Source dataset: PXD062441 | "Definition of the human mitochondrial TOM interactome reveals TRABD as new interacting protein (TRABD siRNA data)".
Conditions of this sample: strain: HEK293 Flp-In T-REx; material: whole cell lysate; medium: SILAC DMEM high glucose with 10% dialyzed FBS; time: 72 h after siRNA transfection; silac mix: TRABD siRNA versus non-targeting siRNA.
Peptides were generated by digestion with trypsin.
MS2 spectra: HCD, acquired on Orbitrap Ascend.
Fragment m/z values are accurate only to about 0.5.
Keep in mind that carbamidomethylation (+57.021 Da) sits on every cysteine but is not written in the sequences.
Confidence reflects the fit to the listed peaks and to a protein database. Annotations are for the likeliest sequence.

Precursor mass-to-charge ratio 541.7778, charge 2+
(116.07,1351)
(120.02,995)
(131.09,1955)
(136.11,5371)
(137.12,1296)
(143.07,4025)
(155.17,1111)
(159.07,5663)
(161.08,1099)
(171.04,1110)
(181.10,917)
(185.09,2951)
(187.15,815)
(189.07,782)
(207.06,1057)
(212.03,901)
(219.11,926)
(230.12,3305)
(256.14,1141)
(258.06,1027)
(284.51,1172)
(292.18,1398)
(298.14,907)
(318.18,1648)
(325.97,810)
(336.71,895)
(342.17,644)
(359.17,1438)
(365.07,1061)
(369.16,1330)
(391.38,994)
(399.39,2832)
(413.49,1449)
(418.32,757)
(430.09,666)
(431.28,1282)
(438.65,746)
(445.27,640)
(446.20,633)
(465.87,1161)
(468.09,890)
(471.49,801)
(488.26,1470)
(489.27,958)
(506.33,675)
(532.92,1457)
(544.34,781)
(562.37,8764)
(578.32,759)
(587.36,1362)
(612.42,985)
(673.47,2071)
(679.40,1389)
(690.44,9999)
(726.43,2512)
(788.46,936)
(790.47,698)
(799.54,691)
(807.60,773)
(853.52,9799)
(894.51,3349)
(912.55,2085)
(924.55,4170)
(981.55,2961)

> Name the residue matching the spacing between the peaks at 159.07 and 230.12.
gap=71.05; residue=alanine (A); residue mass=71.04

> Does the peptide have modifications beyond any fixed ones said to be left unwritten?
Modified: yes (a heavy SILAC label on R9).

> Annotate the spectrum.
690.44 (y5) | 853.52 (y6) | 562.37 (y4) | 159.07 (b2) | 136.11 (imm Y) | 924.55 (y7) | 230.12 (b3) | 981.55 (y8) | 185.09 (y1) | 399.39 (y3) | 131.09 (a2) | 532.92 (precursor-H2O^2) | 298.14 (y2) | 544.34 (y4-H2O) | 418.32 (y6-H2O^2)

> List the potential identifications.
- TGAYQYTIR(+10.01), probability 99%

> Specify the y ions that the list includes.
y1, y2, y3, y4, y5, y6, y7 and y8.

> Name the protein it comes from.
Nuclear pore membrane glycoprotein 210 (NUP210, Q8TEM1), residues 469 to 477.

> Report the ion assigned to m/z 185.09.
The peak at m/z 185.09 is assigned to y1, which represents the last residue (R), charge 1+.